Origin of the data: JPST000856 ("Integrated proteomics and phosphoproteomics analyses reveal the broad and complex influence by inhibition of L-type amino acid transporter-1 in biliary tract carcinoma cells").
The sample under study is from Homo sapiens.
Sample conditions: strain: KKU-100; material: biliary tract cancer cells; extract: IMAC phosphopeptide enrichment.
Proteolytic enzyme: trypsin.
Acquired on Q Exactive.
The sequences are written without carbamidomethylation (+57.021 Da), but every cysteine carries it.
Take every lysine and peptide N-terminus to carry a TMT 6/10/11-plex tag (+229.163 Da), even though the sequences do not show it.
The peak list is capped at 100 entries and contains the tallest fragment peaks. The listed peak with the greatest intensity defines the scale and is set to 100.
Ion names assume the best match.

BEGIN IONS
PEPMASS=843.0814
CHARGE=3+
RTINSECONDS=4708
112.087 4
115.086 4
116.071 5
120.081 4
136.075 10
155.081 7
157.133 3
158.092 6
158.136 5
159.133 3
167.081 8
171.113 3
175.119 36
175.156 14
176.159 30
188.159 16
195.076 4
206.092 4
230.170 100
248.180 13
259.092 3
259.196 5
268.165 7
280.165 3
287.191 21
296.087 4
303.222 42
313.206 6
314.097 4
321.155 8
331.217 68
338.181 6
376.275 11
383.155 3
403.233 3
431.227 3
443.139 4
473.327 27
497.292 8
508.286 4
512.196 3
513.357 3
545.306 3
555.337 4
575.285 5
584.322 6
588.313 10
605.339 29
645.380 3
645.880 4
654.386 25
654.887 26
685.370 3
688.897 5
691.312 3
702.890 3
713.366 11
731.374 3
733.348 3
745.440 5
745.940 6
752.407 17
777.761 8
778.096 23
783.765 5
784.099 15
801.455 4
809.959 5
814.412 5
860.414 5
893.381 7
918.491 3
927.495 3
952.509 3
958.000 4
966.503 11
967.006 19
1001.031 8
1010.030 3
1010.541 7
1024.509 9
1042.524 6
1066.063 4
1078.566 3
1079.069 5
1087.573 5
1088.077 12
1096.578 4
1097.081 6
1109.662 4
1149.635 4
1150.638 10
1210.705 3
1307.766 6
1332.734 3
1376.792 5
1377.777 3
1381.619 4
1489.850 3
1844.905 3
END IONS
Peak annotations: 175.119 y1 +R; 338.181 y2 +Y; 508.286 y4 +GL; 605.339 y5 +P; 752.407 y6 +F; 1109.662 y7 +K; 555.337 y7++; 1210.705 y8 +T; 1307.766 y9 +P; 654.386 y9++; 331.217 b1 +T; 158.092 y1-NH3; 321.155 y2-NH3; 588.313 y5-NH3; 645.380 y9-H2O++; 1376.792 y10-H3PO4; 688.897 y10-H3PO4++; 745.440 y11-H3PO4++; 809.959 y12-H3PO4++; 497.292 b3-H3PO4; 584.322 b4-H3PO4; 713.366 b5-H3PO4; 303.222 a1; 268.165 internal PGL; 431.227 internal PGLY; 112.087 imm(R-NH3); 120.081 imm(F); 136.075 imm(Y); 230.170 whole tag; 645.880 y9-H2O++ iso1; 654.887 y9++ iso1; 745.940 y11-H3PO4++ iso1
Rank 1: TPS(+79.97)SEEIS(+79.97)PTKFPGLYR
Conf.: 0.65
Next best: TPSS(+79.97)EEIS(+79.97)PTKFPGLYR (confidence 0.35)
Measured neutral mass: 2526.222 Da